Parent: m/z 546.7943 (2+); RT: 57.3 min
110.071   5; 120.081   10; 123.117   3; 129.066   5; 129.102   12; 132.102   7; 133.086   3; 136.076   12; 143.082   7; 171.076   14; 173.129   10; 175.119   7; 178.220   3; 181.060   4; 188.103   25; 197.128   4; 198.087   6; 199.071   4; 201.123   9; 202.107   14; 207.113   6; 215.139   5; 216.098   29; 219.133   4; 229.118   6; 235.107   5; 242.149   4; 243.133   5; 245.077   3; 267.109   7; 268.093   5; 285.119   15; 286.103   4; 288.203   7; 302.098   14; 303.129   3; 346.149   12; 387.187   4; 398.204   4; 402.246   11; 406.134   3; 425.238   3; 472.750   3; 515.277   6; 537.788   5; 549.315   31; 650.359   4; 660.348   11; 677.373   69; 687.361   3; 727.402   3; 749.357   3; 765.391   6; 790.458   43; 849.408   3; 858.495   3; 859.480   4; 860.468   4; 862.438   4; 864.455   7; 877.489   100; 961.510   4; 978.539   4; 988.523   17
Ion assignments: 175.119 y1, 288.203 y2, 402.246 y3, 549.315 y4, 677.373 y5, 790.458 y6, 877.489 y7, 978.539 y8, 216.098 b2, 303.129 b3, 660.348 y5-NH3, 859.480 y7-H2O, 860.468 y7-NH3, 961.510 y8-NH3, 198.087 b2-H2O, 199.071 b2-NH3, 285.119 b3-H2O, 286.103 b3-NH3, 398.204 b4-H2O, 188.103 a2, 537.788 precursor-H2O++, 173.129 internal SI-CO, 201.123 internal SI, 242.149 internal IQ, 120.081 imm(F)
Proposed peptide: NTSIQFNLR
Certainty: 0.99
Mods: none; Calculated monoisotopic mass: 1091.5724 Da; Precursor error: +1.5 ppm; Explained intensity: 64%; Backbone bonds with an ion: 8 of 8; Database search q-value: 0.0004; Organism: Homo sapiens; Precursor neutral mass: 1091.574 Da

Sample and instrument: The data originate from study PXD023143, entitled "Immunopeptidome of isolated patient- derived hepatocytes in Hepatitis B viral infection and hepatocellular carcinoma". This sample is of Homo sapiens origin. Experimental condition: extract: HLA-I bound peptides (immunoprecipitation). The peptides were measured without protease digestion. Note that the data were acquired on Orbitrap Fusion Lumos with HCD fragmentation.